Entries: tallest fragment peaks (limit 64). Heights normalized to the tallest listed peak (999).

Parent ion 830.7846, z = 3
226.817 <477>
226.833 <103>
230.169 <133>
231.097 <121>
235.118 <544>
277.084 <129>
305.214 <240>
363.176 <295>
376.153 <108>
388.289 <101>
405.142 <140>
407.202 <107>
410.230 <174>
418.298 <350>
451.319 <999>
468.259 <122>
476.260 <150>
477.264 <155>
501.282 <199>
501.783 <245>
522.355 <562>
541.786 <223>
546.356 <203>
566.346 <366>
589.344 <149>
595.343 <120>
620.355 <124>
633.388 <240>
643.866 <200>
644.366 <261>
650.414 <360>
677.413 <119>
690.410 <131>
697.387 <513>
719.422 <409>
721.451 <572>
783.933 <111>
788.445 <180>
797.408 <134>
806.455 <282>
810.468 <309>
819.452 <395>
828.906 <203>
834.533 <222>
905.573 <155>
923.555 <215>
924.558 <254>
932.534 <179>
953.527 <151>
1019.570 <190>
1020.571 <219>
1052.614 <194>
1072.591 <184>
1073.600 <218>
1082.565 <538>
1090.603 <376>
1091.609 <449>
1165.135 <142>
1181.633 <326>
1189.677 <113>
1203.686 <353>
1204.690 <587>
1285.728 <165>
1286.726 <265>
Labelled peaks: 451.319 y1 +K(+304.21), 522.355 y2 +A, 650.414 y3 +Q, 721.451 y4 +A, 834.533 y5 +L, 905.573 y6 +A, 418.298 b1 +(+304.21)-I, 620.355 b3 +DS, 719.422 b4 +V, 806.455 b5 +S, 953.527 b6 +F, 1082.565 b7 +E, 1181.633 b8 +V, 633.388 y3-NH3, 788.445 b5-H2O, 376.153 internal EVM(+15.99), 405.142 internal M(+15.99)EQ, 305.214 cleaved tag
Assignment: (+304.21)-IDSVSFEVM(+15.99)EQALAQAK(+304.21)
Estimated probability: 99%
Formula: C97[13C]14H182N22[15N]4O35S
Cleavages seen: 13 of 16
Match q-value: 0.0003
Protein match: Polyribonucleotide nucleotidyltransferase (pnp, Q6MMS2)
Position in protein: 514-530
Neutral mass: 2489.332 Da
Looks chimeric with: (+304.21)-IQSGELSAIPHQLIMDK(+304.21), 3+, precursor 830.14. Ions: 546.356 b2, 566.346 y2, 690.410 b4, 697.387 y3, 810.468 y4, 819.452 b5, 923.555 y5, 932.534 b6, 1019.570 b7, 1090.603 b8, 1203.686 b9, 1285.728 y8

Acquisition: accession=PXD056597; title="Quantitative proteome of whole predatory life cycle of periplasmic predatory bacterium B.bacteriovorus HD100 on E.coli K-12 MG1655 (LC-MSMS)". Species: Bdellovibrio bacteriovorus HD100. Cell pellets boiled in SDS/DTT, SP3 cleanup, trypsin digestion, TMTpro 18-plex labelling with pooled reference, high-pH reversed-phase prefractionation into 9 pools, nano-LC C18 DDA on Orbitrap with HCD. Conditions of this sample: strain: HD100 and K-12 MG1655; material: cell pellet; genotype: wild type; medium: Ca/HEPES buffer. Proteolysis was carried out with trypsin. Data acquired on Orbitrap Fusion Lumos.